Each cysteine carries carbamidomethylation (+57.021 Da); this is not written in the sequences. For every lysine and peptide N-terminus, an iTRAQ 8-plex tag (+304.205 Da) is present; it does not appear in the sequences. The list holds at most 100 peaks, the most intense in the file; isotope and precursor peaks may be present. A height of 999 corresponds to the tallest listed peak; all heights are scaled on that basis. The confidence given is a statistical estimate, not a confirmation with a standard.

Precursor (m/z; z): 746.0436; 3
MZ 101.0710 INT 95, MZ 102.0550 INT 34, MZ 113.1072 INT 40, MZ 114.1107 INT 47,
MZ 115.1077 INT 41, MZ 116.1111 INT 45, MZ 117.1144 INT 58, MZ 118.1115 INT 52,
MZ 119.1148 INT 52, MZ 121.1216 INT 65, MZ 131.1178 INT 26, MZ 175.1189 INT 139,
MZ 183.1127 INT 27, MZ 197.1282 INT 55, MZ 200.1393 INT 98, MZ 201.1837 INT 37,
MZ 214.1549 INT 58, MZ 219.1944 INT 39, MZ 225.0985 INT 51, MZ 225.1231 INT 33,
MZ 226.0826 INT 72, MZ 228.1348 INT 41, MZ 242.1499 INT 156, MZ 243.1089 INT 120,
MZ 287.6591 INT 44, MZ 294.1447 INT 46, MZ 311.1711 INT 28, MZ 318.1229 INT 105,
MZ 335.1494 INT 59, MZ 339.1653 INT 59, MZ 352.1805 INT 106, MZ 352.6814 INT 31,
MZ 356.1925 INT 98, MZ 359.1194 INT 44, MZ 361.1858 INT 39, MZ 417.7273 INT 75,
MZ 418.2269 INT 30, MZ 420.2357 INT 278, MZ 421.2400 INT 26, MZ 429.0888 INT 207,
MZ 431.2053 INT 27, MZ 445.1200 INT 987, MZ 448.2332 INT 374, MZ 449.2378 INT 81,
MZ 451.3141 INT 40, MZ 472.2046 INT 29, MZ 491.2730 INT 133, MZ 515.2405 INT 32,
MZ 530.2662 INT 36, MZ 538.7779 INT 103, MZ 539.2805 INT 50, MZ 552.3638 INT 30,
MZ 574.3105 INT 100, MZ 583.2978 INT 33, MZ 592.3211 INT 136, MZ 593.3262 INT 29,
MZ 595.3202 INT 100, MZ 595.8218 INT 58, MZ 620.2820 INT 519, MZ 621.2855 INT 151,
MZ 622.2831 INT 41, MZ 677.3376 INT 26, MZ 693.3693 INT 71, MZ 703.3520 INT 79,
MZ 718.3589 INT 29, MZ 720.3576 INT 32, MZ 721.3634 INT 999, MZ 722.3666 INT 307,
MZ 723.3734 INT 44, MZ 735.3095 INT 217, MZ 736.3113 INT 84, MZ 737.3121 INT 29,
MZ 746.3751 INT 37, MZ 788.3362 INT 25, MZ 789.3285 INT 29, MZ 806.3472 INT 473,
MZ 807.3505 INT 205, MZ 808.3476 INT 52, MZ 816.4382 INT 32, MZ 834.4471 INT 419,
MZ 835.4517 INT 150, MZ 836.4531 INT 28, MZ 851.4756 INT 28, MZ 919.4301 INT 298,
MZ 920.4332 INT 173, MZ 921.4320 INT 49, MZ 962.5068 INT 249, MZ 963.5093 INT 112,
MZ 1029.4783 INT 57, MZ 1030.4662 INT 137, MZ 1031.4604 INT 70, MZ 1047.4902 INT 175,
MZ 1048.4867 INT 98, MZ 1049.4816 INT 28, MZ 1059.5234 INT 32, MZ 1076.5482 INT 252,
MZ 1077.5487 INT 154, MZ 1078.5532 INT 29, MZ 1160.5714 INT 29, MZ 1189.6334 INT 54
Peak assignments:
* 175.1189 = y1 +R
* 335.1494 = y2 +C
* 448.2332 = y3 +I
* 620.2820 = y5 +GD
* 735.3095 = y6 +D
* 806.3472 = y7 +A
* 919.4301 = y8 +I
* 1047.4902 = y9 +Q
* 1160.5714 = y10 +I
* 420.2357 = b1 +D
* 491.2730 = b2 +A
* 592.3211 = b3 +T
* 721.3634 = b4 +E
* 834.4471 = b5 +I
* 962.5068 = b6 +Q
* 1076.5482 = b7 +N
* 1189.6334 = b8 +I
* 318.1229 = y2-17
* 431.2053 = y3-17
* 788.3362 = y7-18
* 789.3285 = y7-17
* 1029.4783 = y9-18
* 1030.4662 = y9-17
* 515.2405 = y9-18^2
* 574.3105 = b3-18
* 703.3520 = b4-18
* 816.4382 = b5-18
* 1059.5234 = b7-17
* 693.3693 = a4
* 200.1393 = int(NI-28)
* 214.1549 = int(IQ-28)
* 228.1348 = int(NI)
* 242.1499 = int(IQ)
* 243.1089 = int(QN)
* 356.1925 = int(IQN)
* 359.1194 = int(ADGD)
* 101.0710 = Q immonium
* 102.0550 = E immonium
* 113.1072 = reporter ion
* 114.1107 = reporter ion
* 115.1077 = reporter ion
* 116.1111 = reporter ion
* 117.1144 = reporter ion
* 118.1115 = reporter ion
* 119.1148 = reporter ion
* 121.1216 = reporter ion
* 421.2400 = b1 iso1
* 449.2378 = y3 iso1
* 593.3262 = b3 iso1
* 621.2855 = y5 iso1
* 622.2831 = y5 iso2
* 722.3666 = b4 iso1
* 723.3734 = b4 iso2
* 736.3113 = y6 iso1
* 737.3121 = y6 iso2
* 807.3505 = y7 iso1
* 808.3476 = y7 iso2
* 835.4517 = b5 iso1
* 836.4531 = b5 iso2
* 920.4332 = y8 iso1
* 921.4320 = y8 iso2
* 963.5093 = b6 iso1
* 1031.4604 = y9-17 iso1
* 1048.4867 = y9 iso1
* 1049.4816 = y9 iso2
* 1077.5487 = b7 iso1
* 1078.5532 = b7 iso2
Proposed peptide: DATEIQNIQIADGDICR
How sure: 0.99
Not ruled out: none
Modifications: only the fixed ones; Chemical formula: C85[13C]7H154N27[15N]O34S; Precursor error: -0.8 ppm; Bonds covered: 15 of 16; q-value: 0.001; Order taken from the database: G13-D14

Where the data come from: The analysed material came from Rattus rattus. Experimental condition: material: INS-1E insulinoma cells; strain: INS-1E. Enzymatic digestion was performed using trypsin. Acquired on LTQ Orbitrap Velos with HCD.